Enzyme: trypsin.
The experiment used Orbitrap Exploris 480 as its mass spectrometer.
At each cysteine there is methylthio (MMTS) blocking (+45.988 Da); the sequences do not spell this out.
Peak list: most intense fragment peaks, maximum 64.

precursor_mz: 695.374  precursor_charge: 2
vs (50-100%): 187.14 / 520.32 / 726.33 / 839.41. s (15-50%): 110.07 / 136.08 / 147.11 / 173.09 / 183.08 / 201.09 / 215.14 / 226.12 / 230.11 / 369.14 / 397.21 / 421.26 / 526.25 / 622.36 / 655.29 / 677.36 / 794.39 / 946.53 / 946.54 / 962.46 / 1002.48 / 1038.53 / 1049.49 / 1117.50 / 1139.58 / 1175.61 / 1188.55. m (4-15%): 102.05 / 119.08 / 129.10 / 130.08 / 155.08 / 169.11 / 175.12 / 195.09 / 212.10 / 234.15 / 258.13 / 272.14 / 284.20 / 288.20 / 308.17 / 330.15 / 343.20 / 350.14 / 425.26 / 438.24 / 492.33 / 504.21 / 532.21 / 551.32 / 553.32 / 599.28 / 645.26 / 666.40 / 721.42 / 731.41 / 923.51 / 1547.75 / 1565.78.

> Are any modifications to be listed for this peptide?
No modification to report.

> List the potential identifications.
TLDNPQVALYQK
P(correct): 99%

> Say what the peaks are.
129.10: y_1-H2O, 130.08: y_1-NH3, 136.08: Y immonium, 215.14: b_2, 438.24: y_3, 551.32: y_4, 622.36: y_5, 721.42: y_6, 839.41: b_8, 946.53: y_8, 1175.61: y_10